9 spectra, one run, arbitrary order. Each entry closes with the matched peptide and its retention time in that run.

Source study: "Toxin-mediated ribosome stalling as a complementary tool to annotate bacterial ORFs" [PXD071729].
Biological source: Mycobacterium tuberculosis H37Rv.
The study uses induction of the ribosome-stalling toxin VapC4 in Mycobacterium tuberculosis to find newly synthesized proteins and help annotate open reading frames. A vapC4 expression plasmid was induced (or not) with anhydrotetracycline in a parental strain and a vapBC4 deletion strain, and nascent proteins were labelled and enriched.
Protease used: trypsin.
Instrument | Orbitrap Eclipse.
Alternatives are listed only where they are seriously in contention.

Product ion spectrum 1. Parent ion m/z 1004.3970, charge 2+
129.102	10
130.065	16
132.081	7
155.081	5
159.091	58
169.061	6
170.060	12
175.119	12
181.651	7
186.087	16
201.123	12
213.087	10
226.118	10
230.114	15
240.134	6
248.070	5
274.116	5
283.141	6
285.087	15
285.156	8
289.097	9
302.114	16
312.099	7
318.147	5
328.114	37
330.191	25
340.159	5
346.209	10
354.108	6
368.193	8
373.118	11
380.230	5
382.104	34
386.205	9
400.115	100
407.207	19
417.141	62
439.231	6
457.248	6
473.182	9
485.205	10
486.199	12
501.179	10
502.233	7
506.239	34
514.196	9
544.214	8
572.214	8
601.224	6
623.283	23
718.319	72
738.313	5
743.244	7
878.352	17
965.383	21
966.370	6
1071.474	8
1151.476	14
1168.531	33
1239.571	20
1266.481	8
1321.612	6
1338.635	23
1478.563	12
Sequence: WDDIPDDWSC[+57.0215]PDC[+57.0215]GAAK
Confidence: 0.99
Alternative assignments: none found
Fragment ions: [(346.209, "y4"), (506.239, "y5"), (718.319, "y7"), (878.352, "y8"), (965.383, "y9"), (1266.481, "y11"), (1478.563, "y13"), (302.114, "b2"), (417.141, "b3"), (129.102, "y1-H2O"), (201.123, "y2-NH3"), (274.116, "a2"), (289.097, "int. C[+57.0215]GA"), (328.114, "int. PDD"), (373.118, "int. C[+57.0215]PD"), (501.179, "int. PDC[+57.0215]GA"), (514.196, "int. PDDW"), (572.214, "int. PDC[+57.0215]GAA"), (601.224, "int. PDDWS"), (159.091, "immonium W")]
Likely also present: ANVTANVVAPGYIDTDMTR/2 at m/z 1004.49, with y1 175.119, b2 186.087, b3 285.156, b4 386.205, y3 407.207, y5 623.283, y6 738.313, y9 1071.474, y10 1168.531, y11 1239.571, y12 1338.635
RT (min): 86.9

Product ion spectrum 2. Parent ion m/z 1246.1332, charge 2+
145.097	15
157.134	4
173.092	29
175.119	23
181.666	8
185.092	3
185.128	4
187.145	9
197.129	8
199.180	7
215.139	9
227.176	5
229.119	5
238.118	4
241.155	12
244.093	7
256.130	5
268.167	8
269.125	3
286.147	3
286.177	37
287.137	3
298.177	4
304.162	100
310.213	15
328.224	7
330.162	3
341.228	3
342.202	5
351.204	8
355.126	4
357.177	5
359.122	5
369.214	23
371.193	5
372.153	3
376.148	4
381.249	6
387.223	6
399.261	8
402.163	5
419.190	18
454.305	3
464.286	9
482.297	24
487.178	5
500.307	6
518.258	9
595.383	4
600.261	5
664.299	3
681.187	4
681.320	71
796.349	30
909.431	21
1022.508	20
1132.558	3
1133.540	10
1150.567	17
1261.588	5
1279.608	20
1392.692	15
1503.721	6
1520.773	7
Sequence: TALLTIDQDQLEQLLDYVDER
Confidence: 0.99
Alternative assignments: none found
Fragment ions: [(175.119, "y1"), (304.162, "y2"), (419.190, "y3"), (518.258, "y4"), (681.320, "y5"), (796.349, "y6"), (909.431, "y7"), (1022.508, "y8"), (1150.567, "y9"), (1279.608, "y10"), (1392.692, "y11"), (1520.773, "y12"), (173.092, "b2"), (286.177, "b3"), (399.261, "b4"), (500.307, "b5"), (287.137, "y2-NH3"), (402.163, "y3-NH3"), (664.299, "y5-NH3"), (1132.558, "y9-H2O"), (1133.540, "y9-NH3"), (1503.721, "y12-NH3"), (268.167, "b3-H2O"), (381.249, "b4-H2O"), (482.297, "b5-H2O"), (595.383, "b6-H2O"), (145.097, "a2"), (157.134, "int. AL-CO"), (185.128, "int. AL"), (187.145, "int. LT-CO"), (197.129, "int. LT-H2O"), (199.180, "int. LL-CO"), (215.139, "int. LT"), (227.176, "int. LL"), (229.119, "int. ID"), (244.093, "int. DQ"), (310.213, "int. LLT-H2O"), (328.224, "int. LLT"), (342.202, "int. LLD"), (357.177, "int. IDQ"), (359.122, "int. DQD"), (371.193, "int. QLE"), (372.153, "int. QDQ"), (487.178, "int. DQDQ")]
RT (min): 122.6

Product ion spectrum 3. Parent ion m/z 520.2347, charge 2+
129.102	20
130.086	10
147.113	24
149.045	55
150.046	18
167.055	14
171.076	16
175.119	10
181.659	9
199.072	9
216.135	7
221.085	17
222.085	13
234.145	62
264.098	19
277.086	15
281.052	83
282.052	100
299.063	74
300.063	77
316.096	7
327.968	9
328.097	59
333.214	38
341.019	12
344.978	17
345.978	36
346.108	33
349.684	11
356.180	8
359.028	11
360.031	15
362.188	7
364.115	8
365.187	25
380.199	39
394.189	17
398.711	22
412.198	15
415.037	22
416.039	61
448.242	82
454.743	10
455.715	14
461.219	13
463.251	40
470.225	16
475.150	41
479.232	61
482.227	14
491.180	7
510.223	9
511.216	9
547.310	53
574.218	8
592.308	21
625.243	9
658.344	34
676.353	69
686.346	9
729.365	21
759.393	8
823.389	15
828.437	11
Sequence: ESM[+15.9949]EVDVSK
Confidence: 0.99
Alternative assignments: none found
Fragment ions: [(147.113, "y1"), (234.145, "y2"), (333.214, "y3"), (448.242, "y4"), (547.310, "y5"), (676.353, "y6"), (823.389, "y7"), (412.198, "y7 2+"), (455.715, "y8 2+"), (364.115, "b3"), (129.102, "y1-H2O"), (130.086, "y1-NH3"), (216.135, "y2-H2O"), (658.344, "y6-H2O"), (759.393, "y7-CH4SO"), (380.199, "y7-CH4SO 2+"), (199.072, "b2-H2O"), (346.108, "b3-H2O"), (475.150, "b4-H2O"), (574.218, "b5-H2O"), (491.180, "int. M[+15.9949]EVD")]
RT (min): 26.7

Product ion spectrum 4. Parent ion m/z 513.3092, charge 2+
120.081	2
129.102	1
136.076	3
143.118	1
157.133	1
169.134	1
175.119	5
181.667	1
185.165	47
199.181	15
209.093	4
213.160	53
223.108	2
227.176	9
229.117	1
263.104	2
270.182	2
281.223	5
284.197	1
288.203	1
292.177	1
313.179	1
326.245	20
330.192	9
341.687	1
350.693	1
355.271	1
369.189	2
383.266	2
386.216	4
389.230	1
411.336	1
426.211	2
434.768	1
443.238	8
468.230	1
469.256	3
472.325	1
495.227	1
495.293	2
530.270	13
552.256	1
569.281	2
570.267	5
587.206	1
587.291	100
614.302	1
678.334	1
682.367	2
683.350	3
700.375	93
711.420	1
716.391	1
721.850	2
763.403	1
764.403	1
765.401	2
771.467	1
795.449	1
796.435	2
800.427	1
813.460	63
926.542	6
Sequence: VLILGSGPNR
Confidence: 0.99
Alternative assignments: none found
Fragment ions: [(175.119, "y1"), (386.216, "y3"), (443.238, "y4"), (530.270, "y5"), (587.291, "y6"), (700.375, "y7"), (350.693, "y7 2+"), (813.460, "y8"), (926.542, "y9"), (213.160, "b2"), (326.245, "b3"), (369.189, "y3-NH3"), (426.211, "y4-NH3"), (569.281, "y6-H2O"), (570.267, "y6-NH3"), (682.367, "y7-H2O"), (683.350, "y7-NH3"), (341.687, "y7-H2O 2+"), (795.449, "y8-H2O"), (796.435, "y8-NH3"), (185.165, "a2"), (199.181, "int. LI-CO"), (227.176, "int. LI"), (284.197, "int. ILG")]
RT (min): 63.2

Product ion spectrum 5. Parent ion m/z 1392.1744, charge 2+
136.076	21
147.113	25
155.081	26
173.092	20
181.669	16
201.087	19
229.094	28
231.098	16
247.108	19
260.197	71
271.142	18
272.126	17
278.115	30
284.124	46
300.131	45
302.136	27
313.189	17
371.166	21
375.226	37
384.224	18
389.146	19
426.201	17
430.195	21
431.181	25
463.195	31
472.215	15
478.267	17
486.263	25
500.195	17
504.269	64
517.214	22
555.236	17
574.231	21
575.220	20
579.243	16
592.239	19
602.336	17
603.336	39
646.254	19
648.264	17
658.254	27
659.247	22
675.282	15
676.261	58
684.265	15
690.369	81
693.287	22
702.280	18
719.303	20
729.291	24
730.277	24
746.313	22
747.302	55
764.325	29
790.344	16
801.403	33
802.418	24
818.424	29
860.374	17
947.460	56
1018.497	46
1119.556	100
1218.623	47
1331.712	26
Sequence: ATEYNNAAEAFAAQLVTAEQSVEDLK
Confidence: 0.99
Alternative assignments: none found
Fragment ions: [(147.113, "y1"), (260.197, "y2"), (375.226, "y3"), (504.269, "y4"), (603.336, "y5"), (690.369, "y6"), (818.424, "y7"), (947.460, "y8"), (1018.497, "y9"), (1119.556, "y10"), (1218.623, "y11"), (1331.712, "y12"), (173.092, "b2"), (302.136, "b3"), (579.243, "b5"), (693.287, "b6"), (764.325, "b7"), (486.263, "y4-H2O"), (801.403, "y7-NH3"), (155.081, "b2-H2O"), (284.124, "b3-H2O"), (675.282, "b6-H2O"), (676.261, "b6-NH3"), (746.313, "b7-H2O"), (747.302, "b7-NH3"), (201.087, "int. AE"), (229.094, "int. NN"), (231.098, "int. TE"), (271.142, "int. AAQ"), (272.126, "int. AAE"), (278.115, "int. YN"), (300.131, "int. NNA"), (313.189, "int. AQL"), (371.166, "int. NNAA"), (384.224, "int. AAQL"), (430.195, "int. TAEQ"), (431.181, "int. SVED"), (463.195, "int. YNNA"), (136.076, "immonium Y")]
RT (min): 120.3

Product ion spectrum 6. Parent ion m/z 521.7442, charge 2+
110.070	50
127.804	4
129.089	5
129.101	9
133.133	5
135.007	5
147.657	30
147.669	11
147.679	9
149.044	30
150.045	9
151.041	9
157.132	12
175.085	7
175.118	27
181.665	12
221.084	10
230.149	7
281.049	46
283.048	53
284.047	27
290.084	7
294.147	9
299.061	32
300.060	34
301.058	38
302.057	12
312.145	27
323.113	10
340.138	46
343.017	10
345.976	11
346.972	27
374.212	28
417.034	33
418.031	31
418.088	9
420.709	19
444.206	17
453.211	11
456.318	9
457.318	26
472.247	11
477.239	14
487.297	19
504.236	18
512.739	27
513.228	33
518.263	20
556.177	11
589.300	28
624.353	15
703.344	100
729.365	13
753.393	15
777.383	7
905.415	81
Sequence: C[+57.0215]EEHLAGAR
Confidence: 0.90
Alternative assignments: none found
Fragment ions: [(175.118, "y1"), (374.212, "y4"), (487.297, "y5"), (624.353, "y6"), (753.393, "y7"), (290.084, "b2"), (556.177, "b4"), (512.739, "p-H2O 2+"), (513.228, "p-NH3 2+"), (110.070, "immonium H")]
RT (min): 22.1

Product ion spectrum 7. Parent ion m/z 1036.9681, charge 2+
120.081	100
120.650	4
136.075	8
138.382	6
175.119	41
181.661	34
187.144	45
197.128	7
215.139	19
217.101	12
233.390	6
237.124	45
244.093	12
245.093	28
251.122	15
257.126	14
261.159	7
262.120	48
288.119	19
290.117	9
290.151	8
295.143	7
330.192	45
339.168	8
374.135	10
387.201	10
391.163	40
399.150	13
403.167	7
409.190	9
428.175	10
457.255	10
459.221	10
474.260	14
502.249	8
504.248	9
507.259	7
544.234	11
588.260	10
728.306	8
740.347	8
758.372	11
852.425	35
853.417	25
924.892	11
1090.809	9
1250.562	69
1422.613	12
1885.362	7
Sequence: FNELFGDPDADYSQALDR
Confidence: 0.99
Alternative assignments: none found
Fragment ions: [(175.119, "y1"), (290.151, "y2"), (474.260, "y4"), (852.425, "y7"), (1250.562, "y11"), (1422.613, "y13"), (262.120, "b2"), (391.163, "b3"), (504.248, "b4"), (245.093, "b2-NH3"), (374.135, "b3-NH3"), (244.093, "int. NE"), (261.159, "int. LF"), (399.150, "int. DPDA"), (120.081, "immonium F"), (136.075, "immonium Y")]
RT (min): 96.5

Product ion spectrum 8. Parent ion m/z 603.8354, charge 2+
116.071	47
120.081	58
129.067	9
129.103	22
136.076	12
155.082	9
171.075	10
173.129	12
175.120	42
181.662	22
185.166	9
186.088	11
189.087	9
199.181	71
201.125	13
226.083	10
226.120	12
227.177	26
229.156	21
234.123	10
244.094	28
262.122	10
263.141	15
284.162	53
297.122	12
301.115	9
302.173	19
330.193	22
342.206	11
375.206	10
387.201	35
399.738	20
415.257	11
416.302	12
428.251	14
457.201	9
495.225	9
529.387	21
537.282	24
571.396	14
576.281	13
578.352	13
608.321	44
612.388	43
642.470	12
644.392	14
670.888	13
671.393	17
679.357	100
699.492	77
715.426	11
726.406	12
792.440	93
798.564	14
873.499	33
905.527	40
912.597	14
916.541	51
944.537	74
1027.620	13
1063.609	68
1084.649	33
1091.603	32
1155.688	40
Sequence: RVIFQATGAFP
Confidence: 0.99
Alternative assignments: none found
Fragment ions: [(116.071, "y1"), (263.141, "y2"), (644.392, "b5"), (715.426, "b6"), (873.499, "b8"), (944.537, "b9"), (1091.603, "b10"), (399.738, "b7-H2O 2+"), (428.251, "b8-H2O 2+"), (916.541, "a9"), (1063.609, "a10"), (120.081, "immonium F")]
Likely also present: STILLAASAFGR/2 at m/z 603.85, with y1 175.120, b2 189.087, b3 302.173, b4 415.257, y5 537.282, y6 608.321, y7 679.357, y8 792.440, y9 905.527
RT (min): 98.1

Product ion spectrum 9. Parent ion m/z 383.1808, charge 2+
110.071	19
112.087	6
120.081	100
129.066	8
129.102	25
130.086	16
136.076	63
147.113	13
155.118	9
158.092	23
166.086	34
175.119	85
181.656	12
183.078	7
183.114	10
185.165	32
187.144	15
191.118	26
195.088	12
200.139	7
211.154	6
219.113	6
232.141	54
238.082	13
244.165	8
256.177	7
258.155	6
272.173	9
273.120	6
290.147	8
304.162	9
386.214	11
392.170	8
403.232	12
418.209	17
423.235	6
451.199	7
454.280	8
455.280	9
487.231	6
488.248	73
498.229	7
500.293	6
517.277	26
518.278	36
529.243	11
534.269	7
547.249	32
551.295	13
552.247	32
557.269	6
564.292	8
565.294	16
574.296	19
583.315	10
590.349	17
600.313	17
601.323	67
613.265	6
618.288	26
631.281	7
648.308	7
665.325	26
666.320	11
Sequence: FAEADGR
Confidence: 0.98
Alternative assignments: none found
Fragment ions: [(175.119, "y1"), (232.141, "y2"), (418.209, "y4"), (547.249, "y5"), (618.288, "y6"), (219.113, "b2"), (158.092, "y1-NH3"), (529.243, "y5-H2O"), (191.118, "a2"), (112.087, "immonium R-NH3"), (120.081, "immonium F")]
RT (min): 23.3